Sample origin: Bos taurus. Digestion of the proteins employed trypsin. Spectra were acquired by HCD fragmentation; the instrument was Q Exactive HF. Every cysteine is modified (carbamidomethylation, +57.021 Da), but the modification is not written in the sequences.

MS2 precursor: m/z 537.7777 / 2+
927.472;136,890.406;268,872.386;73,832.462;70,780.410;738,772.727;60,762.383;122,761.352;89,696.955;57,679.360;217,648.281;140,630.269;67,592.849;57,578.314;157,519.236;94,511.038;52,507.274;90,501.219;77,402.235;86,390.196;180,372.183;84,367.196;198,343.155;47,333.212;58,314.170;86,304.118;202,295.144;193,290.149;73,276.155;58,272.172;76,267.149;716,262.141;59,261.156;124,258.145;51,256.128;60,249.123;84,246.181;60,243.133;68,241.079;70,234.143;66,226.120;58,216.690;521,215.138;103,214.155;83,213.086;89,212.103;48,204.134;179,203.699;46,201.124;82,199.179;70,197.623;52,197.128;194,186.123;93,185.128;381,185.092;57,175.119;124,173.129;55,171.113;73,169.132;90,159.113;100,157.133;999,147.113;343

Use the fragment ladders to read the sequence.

Precursor m/z 537.7777 at 2+ works out to 1073.541 Da neutral mass.

Series: y; read from: C-terminus; start: water plus a proton (19.018):
y1 147.113: +128.095 = K
y2 246.181: +99.068 = V
y3 333.212: +87.031 = S
y5 507.274: +174.062 = possibly S + S
y6 578.314: +71.040 = A
y7 679.360: +101.046 = T
y8 780.410: +101.050 = T
y9 927.472: +147.062 = F
What is left from the last y ion to MH+: 147.08 = F

Reading, N- to C-terminus: FFTTA[gap 174.062]SVK (unresolved stretches are given as masses).

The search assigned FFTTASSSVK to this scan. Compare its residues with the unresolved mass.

SS weighs 174.064, for the gap of 174.062.
The peptide's calculated mass is 1073.539 Da.

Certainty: near certain, 99%
Explained peaks: 147.113 is y1, 246.181 is y2, 333.212 is y3, 507.274 is y5, 578.314 is y6, 679.360 is y7, 780.410 is y8, 927.472 is y9, 295.144 is b2, 402.235 is y4-H2O, 267.149 is a2
Apparently also in the isolation window: AIEIEEENK [z=2] - 185.128 is b2, 261.156 is y2, 314.170 is b3, 390.196 is y3, 519.236 is y4, 648.281 is y5, 890.406 is y7